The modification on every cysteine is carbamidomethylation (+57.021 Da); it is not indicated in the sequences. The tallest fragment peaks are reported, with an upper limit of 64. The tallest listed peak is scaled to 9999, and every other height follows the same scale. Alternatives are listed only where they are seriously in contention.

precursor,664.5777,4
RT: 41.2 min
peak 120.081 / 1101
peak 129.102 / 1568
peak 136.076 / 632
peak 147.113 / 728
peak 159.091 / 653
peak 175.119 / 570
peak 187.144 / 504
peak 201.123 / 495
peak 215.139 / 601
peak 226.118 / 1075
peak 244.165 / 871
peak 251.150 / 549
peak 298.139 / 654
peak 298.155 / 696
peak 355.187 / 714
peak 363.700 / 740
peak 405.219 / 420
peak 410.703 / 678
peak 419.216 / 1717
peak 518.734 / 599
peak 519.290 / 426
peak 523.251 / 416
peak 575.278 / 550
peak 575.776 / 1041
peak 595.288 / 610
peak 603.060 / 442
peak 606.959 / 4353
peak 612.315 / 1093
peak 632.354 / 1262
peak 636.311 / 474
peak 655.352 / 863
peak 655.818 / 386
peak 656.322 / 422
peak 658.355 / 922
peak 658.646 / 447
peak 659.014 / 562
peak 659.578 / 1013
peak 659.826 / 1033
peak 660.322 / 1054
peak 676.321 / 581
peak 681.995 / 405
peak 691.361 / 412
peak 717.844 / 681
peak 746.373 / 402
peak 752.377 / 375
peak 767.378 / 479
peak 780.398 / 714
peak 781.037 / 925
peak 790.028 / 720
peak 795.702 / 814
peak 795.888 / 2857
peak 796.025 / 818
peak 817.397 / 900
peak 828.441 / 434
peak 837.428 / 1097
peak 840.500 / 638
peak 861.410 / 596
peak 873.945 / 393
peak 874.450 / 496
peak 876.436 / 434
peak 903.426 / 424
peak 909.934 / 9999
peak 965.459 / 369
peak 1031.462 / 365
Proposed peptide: WKPAEPQPMGVFQKEYWNTYR - near certain, 99%
Mods: none; Molecular formula: C125H175N31O32S; Calculated mass: 2654.2740 Da; Mass error: +2.9 ppm; Share of listed intensity explained: 58%; Cleavages seen: 10 of 20
Assignments:
  120.081 imm(F)
  136.076 imm(Y)
  159.091 imm(W)
  175.119 y1
  226.118 int(PQ)
  298.139 int(PAE)
  298.155 b2-NH3
  355.187 b6^2
  410.703 b7-NH3^2
  419.216 b7^2
  523.251 int(PAEPQ)
  595.288 b5-NH3
  606.959 y14^3
  612.315 b5
  660.322 p-NH3^4
  681.995 y16^3
  691.361 b6-H2O
  717.844 y10^2
  767.378 y11^2
  781.037 y19^3
  795.888 y12^2
  837.428 b7
  861.410 y13^2
  909.934 y14^2
  965.459 y15-NH3^2
  1031.462 y7

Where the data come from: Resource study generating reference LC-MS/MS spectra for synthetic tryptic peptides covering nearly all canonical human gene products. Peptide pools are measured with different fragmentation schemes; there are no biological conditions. The sample: run type: standard. The fragmentation method was HCD. Sample: chemically synthesised peptides.